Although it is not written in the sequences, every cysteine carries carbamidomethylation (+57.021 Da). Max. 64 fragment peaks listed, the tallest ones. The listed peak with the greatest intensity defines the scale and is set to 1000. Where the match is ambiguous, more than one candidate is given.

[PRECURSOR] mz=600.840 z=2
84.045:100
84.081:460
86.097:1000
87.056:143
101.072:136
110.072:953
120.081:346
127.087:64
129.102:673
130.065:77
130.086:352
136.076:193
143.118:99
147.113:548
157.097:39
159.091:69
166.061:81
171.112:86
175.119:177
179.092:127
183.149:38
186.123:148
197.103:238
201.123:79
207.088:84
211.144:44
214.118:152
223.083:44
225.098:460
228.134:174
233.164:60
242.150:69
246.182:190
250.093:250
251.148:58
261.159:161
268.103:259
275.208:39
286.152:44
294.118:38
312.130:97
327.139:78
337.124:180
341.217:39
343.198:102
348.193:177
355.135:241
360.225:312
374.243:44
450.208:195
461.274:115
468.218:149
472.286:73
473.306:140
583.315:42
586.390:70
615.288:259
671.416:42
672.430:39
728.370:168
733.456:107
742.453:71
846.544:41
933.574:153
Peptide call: [Carbamyl]-SHSIFLINVK
Posterior probability: 99%
PTMs: carbamylation on the N-terminus; Elemental formula: C55H89N15O15; Theoretical neutral mass: 1199.6663 Da; Cleavages seen: 8 of 9; Protein's organism: Homo sapiens; Order not fixed by the main ion series: S1-H2
Peak labels: 86.097 imm. L/I | 110.072 imm. H | 129.102 y1-H2O | 147.113 y1 | 84.081 imm. K-NH3 | 225.098 int. HS | 130.086 y1-NH3 | 120.081 imm. F | 360.225 y3 | 615.288 b5 | 268.103 b2 | 250.093 b2-H2O | 355.135 b3 | 197.103 int. HS-CO | 450.208 b4-H2O | 246.182 y2 | 337.124 b3-H2O | 348.193 int. SIF | 228.134 int. IN | 728.370 b6 | 261.159 int. IF | 933.574 y8 | 214.118 int. NV | 468.218 b4 | 186.123 int. NV-CO | 87.056 imm. N | 473.306 y4 | 461.274 int. SIFL | 733.456 y6 | 343.198 y3-NH3 | 207.088 int. HS-H2O | 201.123 int. SI | 327.139 a3 | 586.390 y5 | 233.164 int. IF-CO | 374.243 int. IFL | 846.544 y7 | 341.217 int. LIN

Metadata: The analysed material came from Homo sapiens. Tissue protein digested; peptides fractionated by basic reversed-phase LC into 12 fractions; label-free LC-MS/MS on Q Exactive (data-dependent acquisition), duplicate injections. Sample conditions: material: lung tissue; clinical group: lung squamous cell carcinoma tumor; method: label-free LC-MS/MS, Q Exactive, basic reversed-phase fractionation; fraction: bRPLC fraction 10. Digestion enzyme: trypsin. Ions fragmented via HCD.